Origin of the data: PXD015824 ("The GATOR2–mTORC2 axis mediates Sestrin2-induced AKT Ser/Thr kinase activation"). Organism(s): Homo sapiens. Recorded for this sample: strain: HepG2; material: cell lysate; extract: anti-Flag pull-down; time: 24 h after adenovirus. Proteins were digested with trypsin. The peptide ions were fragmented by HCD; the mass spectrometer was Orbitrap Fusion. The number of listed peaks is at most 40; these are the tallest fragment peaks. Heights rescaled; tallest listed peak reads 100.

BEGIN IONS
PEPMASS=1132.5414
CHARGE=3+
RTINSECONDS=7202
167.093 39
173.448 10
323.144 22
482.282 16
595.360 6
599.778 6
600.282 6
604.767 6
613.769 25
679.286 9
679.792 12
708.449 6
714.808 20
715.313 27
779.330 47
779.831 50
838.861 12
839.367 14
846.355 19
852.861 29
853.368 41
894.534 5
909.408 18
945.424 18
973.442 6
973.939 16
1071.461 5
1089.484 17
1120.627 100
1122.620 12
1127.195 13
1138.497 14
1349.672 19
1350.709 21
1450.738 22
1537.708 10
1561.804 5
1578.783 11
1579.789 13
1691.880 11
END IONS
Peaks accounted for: 482.28 = y4, 595.36 = y5 +L, 708.45 = y6 +L, 894.53 = y7 +W, 1120.63 = y9 +PE, 1349.67 = y12 +GGD, 1450.74 = y13 +T, 1578.78 = y14 +Q, 1691.88 = y15 +L, 323.14 = b2 +H[Carbamidomethyl]Q, 846.36 = b6, 945.42 = b7 +V, 1089.48 = b9 +GS, 613.77 = b10(2+) +H, 679.29 = b11(2+) +M, 714.81 = b12(2+) +A, 779.33 = b13(2+) +E, 852.86 = b14(2+) +F, 909.41 = b15(2+) +L, 973.44 = b16(2+) +Q, 1138.50 = b20(2+), 1071.46 = b9-H2O, 604.77 = b10-H2O(2+), 167.09 = a1, 679.79 = b11(2+) M+1, 715.31 = b12(2+) M+1, 779.83 = b13(2+) M+1, 853.37 = b14(2+) M+1, 1579.79 = y14 M+1
Peptide: H[Carbamidomethyl]QC[Carbamidomethyl]SYLVGSHMAEFLQTGGDPEWLLGLHR
Confidence: 65%
Not ruled out: [Carbamidomethyl]-HQC[Carbamidomethyl]SYLVGSHMAEFLQTGGDPEWLLGLHR (5%)
These differ only in where the modification sits.
Precursor neutral mass: 3394.602 Da